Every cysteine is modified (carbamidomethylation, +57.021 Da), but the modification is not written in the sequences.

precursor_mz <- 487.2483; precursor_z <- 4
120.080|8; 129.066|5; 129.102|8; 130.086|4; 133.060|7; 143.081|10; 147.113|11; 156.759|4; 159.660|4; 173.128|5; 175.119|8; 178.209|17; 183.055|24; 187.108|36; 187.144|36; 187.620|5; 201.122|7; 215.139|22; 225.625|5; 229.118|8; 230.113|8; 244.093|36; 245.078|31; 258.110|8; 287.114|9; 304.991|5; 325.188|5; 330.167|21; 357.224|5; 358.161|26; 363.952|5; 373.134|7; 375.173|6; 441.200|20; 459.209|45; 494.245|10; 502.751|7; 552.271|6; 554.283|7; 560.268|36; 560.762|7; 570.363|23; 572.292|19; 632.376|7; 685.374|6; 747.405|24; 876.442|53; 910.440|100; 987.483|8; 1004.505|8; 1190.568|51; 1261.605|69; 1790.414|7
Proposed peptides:
1. TIDEILAADQEDESLRK	0.99
Theoretical neutral mass: 1944.9640 Da | Error: +0.0 ppm | Backbone bonds with an ion: 12 of 16 | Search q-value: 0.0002 | Order not shown by the fragments: T1-I2, E13-R16
Peaks accounted for:
120.080|8 ?; 129.066|5 ?; 129.102|8 y1-H2O; 130.086|4 y1-NH3; 133.060|7 ?; 143.081|10 internal AA; 147.113|11 y1; 156.759|4 ?; 159.660|4 ?; 173.128|5 internal SL-CO; 175.119|8 ?; 178.209|17 ?; 183.055|24 ?; 187.108|36 ?; 187.144|36 a2; 187.620|5 ?; 201.122|7 internal SL; 215.139|22 b2; 225.625|5 ?; 229.118|8 internal ID; 230.113|8 internal QE-CO; 244.093|36 internal DQ; 245.078|31 internal DE; 258.110|8 internal QE; 287.114|9 ?; 304.991|5 ?; 325.188|5 ?; 330.167|21 b3; 357.224|5 internal SLR; 358.161|26 internal IDE; 363.952|5 ?; 373.134|7 internal DQE; 375.173|6 ?; 441.200|20 b4-H2O; 459.209|45 b4; 494.245|10 y8-NH3^2+; 502.751|7 y8^2+; 552.271|6 ?; 554.283|7 b5-H2O; 560.268|36 y9^2+; 560.762|7 ?; 570.363|23 ?; 572.292|19 b5; 632.376|7 y5; 685.374|6 b6; 747.405|24 y6; 876.442|53 y7; 910.440|100 ?; 987.483|8 y8-NH3; 1004.505|8 y8; 1190.568|51 y10; 1261.605|69 y11; 1790.414|7 ?

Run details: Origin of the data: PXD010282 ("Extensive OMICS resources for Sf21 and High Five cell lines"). The study covers Spodoptera frugiperda and Trichoplusia ni. Conditions of this sample: strain: High Five; material: cells; extract: tryptic peptides, high pH reversed-phase prefractionated; method: MaxQuant Andromeda peak list, HCD FTMS. Digest: trypsin. Multiply charged fragments may be listed at their singly charged m/z, since the data were charge-deconvoluted.